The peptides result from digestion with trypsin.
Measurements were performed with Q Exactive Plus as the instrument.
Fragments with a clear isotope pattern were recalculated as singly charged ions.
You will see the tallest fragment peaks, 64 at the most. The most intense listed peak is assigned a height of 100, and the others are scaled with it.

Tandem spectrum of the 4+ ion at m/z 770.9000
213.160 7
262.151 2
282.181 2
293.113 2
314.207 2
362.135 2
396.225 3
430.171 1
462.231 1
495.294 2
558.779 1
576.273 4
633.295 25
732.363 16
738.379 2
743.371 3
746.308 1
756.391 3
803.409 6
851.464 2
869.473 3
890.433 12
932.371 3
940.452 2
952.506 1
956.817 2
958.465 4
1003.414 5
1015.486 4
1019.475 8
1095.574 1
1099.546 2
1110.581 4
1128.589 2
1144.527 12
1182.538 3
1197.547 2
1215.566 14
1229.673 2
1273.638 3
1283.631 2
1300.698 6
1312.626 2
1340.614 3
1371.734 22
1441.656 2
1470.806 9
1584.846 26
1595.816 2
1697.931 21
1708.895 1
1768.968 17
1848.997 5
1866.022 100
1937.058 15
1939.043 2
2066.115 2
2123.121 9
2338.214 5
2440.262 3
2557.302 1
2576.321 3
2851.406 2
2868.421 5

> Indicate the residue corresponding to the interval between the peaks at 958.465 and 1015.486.
Gap 57.021: glycine (G), residue mass 57.021.

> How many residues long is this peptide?
Its length is 28 residues.

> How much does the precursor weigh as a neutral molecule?
Take the m/z, subtract 1.00728, multiply what remains by 4, and you get 3079.571 Da.

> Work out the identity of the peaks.
ion	m/z
y11+	1300.698
y12+	1371.734
y13+	1470.806
y14+	1584.846
y15+	1697.931
y16+	1768.968
y17+	1866.022
y18+	1937.058
y19+	2066.115
y20+	2123.121
y22+	2338.214
y24+	2576.321
y26+	2868.421
y26+++	956.817
b2+	213.160
b6+	743.371
b8+	958.465
b9+	1015.486
b10+	1144.527
b11+	1215.566
b12+	1312.626
b24++	1283.631
y9-NH3+	1099.546
y17-NH3+	1848.997
y26-NH3+	2851.406
b8-H2O+	940.452
b11-H2O+	1197.547
internal PAL	282.181
internal YE	293.113
internal PALN	396.225
internal YEH	430.171
internal PALNV	495.294

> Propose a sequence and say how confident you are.
1. LVYEHTSQGEAPALNVAALTEDQQALRR: 99%